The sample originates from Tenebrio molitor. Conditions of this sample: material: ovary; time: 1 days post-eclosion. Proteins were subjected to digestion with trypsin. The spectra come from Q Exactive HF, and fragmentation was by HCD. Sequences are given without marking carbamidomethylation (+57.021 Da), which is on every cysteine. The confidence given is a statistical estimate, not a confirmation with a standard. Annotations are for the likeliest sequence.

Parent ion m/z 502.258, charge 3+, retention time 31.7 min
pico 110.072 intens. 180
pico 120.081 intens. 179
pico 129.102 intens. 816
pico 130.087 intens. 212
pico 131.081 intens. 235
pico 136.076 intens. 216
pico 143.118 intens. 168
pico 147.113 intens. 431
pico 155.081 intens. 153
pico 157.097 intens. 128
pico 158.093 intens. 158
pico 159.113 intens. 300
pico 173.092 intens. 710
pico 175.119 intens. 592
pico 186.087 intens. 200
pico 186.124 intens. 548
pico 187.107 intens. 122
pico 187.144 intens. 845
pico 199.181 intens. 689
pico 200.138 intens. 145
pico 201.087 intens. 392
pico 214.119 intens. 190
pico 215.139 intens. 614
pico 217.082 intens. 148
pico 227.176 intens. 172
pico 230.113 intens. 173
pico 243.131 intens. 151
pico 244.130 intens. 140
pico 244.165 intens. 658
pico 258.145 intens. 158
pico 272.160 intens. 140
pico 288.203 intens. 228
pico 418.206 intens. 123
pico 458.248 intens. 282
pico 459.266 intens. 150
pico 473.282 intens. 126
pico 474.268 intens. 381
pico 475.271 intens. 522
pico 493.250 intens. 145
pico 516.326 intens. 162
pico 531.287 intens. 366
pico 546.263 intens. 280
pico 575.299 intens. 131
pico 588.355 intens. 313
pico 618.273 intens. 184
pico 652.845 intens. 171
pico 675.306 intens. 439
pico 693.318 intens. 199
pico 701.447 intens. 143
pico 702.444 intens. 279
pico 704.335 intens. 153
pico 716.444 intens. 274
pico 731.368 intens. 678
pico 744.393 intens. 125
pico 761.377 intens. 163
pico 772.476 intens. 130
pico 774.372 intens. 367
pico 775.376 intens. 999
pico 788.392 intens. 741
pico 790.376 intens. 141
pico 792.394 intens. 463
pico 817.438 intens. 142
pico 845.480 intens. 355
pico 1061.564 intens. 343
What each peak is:
175.119: y1+ +R
516.326: y4+ +NKV
716.444: y6+ +SL
845.480: y7+ +E
1061.564: y9+ +SE
531.287: y9++
652.845: y12++ +SGV
201.087: b2+ +AE
158.093: y1-NH3+
173.092: a2+
Best hit: AESGVSEESLNKVR 90%
Modifications: none
Elemental formula: C61H105N19O25
Theoretical neutral mass: 1503.7529 Da
Matched intensity: 18%
Order not shown by the fragments: A1-E2, S3-V5, S6-E7, S9-L10, N11-V13